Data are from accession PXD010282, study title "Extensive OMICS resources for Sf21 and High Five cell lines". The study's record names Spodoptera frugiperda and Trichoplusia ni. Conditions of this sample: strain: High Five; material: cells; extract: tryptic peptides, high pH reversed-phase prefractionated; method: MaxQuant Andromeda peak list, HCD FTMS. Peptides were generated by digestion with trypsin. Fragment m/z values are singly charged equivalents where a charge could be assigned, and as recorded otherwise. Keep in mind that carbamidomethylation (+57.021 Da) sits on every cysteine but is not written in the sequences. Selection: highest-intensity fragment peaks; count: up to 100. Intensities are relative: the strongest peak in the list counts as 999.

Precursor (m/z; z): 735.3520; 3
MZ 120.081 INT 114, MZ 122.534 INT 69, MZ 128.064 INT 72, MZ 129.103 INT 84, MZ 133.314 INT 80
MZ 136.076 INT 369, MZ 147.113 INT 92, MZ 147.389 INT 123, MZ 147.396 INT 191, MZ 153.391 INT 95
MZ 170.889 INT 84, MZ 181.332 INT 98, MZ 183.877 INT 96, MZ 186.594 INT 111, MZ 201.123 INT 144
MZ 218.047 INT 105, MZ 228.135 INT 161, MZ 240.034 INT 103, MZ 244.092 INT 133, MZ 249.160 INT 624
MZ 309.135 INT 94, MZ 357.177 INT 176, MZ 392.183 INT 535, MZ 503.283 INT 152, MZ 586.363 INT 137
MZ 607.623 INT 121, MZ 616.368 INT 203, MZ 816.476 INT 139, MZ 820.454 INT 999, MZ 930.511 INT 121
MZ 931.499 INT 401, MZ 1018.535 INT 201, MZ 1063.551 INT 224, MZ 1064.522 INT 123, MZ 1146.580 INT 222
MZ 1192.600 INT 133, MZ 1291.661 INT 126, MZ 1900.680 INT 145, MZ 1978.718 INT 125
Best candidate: LYDISSSM(+15.99)VEDQGFLDQLK
Estimated confidence: 90%
Chemical formula: C96H150N22O35S | Calculated mass: 2203.0355 Da | Explained intensity: 63% | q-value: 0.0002 | Observed mass: 2203.034 Da
Marked peaks:
m/z 120.081: immonium F
m/z 129.103: y1-H2O
m/z 136.076: immonium Y
m/z 147.113: y1
m/z 201.123: internal IS
m/z 244.092: internal DQ
m/z 249.160: a2
m/z 357.177: internal LDQ
m/z 392.183: b3
m/z 503.283: y4
m/z 616.368: y5
m/z 820.454: y7
m/z 930.511: y8-H2O
m/z 931.499: y8-NH3
m/z 1063.551: y9
m/z 1192.600: y10
m/z 1291.661: y11